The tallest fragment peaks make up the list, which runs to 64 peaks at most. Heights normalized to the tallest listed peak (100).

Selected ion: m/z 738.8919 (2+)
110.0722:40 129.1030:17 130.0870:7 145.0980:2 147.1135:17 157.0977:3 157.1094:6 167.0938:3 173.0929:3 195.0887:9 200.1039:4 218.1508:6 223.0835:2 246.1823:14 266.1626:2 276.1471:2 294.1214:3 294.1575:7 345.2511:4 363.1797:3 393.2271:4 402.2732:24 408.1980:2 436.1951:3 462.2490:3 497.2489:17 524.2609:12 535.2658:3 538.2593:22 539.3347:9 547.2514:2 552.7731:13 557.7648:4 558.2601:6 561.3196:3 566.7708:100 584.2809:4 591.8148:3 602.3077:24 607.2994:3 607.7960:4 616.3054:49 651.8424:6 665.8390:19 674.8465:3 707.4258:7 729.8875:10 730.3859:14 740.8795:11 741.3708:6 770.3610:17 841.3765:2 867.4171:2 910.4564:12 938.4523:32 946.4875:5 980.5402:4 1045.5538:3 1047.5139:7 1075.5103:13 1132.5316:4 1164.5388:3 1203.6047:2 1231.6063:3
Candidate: RPQDSWPAHGVVK (confidence 99%)
Modifications: none
Elemental formula: C66H101N21O18
Precursor error: +4.0 ppm
Matched intensity: 81%
Backbone bonds with an ion: 9 of 12
Protein match: Multiple drug resistance-associated protein-like transporter 1 (MLT1, Q5A762)
Order taken from the database: R1-D4
Interpreted peaks: {"147.1135": "y1 +K", "246.1823": "y2 +V", "345.2511": "y3 +V", "402.2732": "y4 +G", "539.3347": "y5 +H", "707.4258": "y7 +PA", "980.5402": "y9 +SW", "497.2489": "b4", "584.2809": "b5 +S", "770.3610": "b6 +W", "867.4171": "b7 +P", "938.4523": "b8 +A", "1075.5103": "b9 +H", "538.2593": "b9^2", "1132.5316": "b10 +G", "566.7708": "b10^2", "1231.6063": "b11 +V", "616.3054": "b11^2", "665.8390": "b12^2 +V", "129.1030": "y1-18", "130.0870": "y1-17", "651.8424": "y12-18^2", "557.7648": "b10-18^2", "558.2601": "b10-17^2", "607.2994": "b11-18^2", "607.7960": "b11-17^2", "910.4564": "a8", "1047.5139": "a9", "1203.6047": "a11", "729.8875": "precursor-18^2", "730.3859": "precursor-17^2", "157.0977": "internal GV", "167.0938": "internal HG-28", "195.0887": "internal HG", "294.1575": "internal HGV", "363.1797": "internal PAHG", "393.2271": "internal HGVV", "462.2490": "internal PAHGV", "561.3196": "internal PAHGVV", "110.0722": "Imm-H"}

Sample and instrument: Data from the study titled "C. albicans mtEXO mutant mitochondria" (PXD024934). Organism of origin: Candida albicans. Sample details: material: isolated mitochondria; extract: FASP trypsin digest. Cleaved with trypsin. Note that the data were acquired on LTQ Orbitrap Elite with HCD fragmentation.